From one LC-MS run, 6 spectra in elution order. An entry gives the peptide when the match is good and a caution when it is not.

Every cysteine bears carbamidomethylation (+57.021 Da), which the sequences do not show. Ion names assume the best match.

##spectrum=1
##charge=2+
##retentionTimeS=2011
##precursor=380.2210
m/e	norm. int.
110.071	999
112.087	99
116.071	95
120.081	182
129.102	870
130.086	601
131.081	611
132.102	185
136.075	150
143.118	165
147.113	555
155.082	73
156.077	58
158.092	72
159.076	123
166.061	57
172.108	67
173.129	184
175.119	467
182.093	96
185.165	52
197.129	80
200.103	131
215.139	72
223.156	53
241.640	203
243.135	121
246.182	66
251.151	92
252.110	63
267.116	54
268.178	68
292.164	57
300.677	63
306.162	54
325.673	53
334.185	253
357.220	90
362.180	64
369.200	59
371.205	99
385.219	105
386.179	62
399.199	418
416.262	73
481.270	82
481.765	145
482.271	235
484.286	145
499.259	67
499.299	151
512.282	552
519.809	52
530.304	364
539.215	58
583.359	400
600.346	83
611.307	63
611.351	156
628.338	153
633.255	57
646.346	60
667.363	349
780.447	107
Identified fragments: none
Possible sequences: unidentified

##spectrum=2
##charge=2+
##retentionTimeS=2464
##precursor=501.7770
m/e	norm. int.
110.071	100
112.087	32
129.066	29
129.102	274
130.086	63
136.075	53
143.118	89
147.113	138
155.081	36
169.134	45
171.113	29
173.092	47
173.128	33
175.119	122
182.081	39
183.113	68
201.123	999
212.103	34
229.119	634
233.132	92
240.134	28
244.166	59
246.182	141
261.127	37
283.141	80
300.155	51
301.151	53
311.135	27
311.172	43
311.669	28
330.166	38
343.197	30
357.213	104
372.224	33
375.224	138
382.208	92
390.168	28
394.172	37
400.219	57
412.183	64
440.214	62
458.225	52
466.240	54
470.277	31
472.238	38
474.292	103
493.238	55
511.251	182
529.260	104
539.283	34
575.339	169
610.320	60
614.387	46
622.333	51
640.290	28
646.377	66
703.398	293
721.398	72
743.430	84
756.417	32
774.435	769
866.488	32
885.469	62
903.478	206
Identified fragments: none
Possible sequences: none found

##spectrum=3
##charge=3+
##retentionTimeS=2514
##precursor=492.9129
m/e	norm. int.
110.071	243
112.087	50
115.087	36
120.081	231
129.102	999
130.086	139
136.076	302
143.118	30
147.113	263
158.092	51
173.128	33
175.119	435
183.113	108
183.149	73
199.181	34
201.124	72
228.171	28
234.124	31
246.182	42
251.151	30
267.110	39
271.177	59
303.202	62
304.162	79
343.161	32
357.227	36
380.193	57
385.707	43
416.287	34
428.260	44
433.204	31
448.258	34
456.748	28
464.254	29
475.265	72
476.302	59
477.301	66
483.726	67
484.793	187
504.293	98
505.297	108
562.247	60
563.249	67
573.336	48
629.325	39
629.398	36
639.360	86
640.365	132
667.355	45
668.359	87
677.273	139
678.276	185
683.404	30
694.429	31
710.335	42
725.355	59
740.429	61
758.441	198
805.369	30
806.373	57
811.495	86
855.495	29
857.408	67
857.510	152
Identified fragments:
ion	m/z
y1	147.11
y2	246.18
y1-H2O	129.10
y1-NH3	130.09
y2-H2O	228.17
b6-H2O	725.36
a2	201.12
Possible sequences:
* EVEEKQEVEMVK - 55%

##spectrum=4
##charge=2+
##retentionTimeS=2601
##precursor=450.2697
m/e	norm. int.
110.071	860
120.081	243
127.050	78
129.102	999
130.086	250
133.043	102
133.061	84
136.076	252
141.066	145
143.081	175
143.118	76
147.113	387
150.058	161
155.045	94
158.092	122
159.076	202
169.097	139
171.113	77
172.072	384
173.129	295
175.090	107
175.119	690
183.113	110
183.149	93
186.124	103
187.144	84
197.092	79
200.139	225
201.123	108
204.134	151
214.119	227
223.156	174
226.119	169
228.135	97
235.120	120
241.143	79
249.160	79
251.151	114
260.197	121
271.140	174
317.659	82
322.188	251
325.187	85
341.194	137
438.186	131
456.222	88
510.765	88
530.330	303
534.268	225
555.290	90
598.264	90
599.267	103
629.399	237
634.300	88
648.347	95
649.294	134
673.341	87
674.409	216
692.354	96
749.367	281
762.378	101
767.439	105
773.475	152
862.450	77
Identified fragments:
ion	m/z
y1	147.11
y2	260.20
y5	530.33
y6	629.40
b2	172.07
b3	271.14
y1-H2O	129.10
y1-NH3	130.09
b2-NH3	155.05
Possible sequences:
* GNVVAAQIK - 85%

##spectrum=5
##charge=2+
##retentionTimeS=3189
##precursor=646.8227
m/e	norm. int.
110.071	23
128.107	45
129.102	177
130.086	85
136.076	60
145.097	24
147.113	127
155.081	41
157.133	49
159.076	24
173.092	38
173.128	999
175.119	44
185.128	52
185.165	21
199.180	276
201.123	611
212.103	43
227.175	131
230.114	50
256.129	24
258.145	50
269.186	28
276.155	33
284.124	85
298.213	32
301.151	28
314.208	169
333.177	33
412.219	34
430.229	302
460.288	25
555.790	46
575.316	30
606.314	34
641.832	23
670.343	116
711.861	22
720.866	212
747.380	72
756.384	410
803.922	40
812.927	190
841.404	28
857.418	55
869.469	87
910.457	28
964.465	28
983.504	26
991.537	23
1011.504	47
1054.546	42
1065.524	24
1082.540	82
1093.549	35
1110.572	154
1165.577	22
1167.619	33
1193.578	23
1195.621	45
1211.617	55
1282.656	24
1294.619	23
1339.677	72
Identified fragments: none
Possible sequences: no peptide assigned
Part of the spectrum fits: TVIIATGATPRPIGCPGEK (3+, m/z 646.69): y1 147.11, b2 201.12, y2 276.16, b3 314.21, y3 333.18, y4 430.23, y8 857.42, y10 1110.57, y11 1211.62, y12 1282.66, y13 1339.68

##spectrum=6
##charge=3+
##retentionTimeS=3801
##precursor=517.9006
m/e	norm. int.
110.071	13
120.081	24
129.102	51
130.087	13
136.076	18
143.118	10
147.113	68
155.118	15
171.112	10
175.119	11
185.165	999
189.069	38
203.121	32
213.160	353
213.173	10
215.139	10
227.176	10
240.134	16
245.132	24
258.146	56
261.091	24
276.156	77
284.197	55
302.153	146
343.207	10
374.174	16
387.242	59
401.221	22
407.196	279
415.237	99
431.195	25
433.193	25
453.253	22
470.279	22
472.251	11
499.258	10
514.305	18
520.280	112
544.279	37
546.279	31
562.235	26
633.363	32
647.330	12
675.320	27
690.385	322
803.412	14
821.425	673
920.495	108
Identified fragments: none
Possible sequences: unknown
Part of the spectrum fits: LVMGLIMEK (2+, m/z 517.29): y1 147.11, b2 213.16, y2 276.16, b4 401.22, y3 407.20, b5 514.31, y4 520.28, y5 633.36, y6 690.39, y7 821.43, y8 920.50

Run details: The proteins were cleaved with trypsin. The peptide ions were fragmented by HCD; the mass spectrometer was Orbitrap Exploris 480.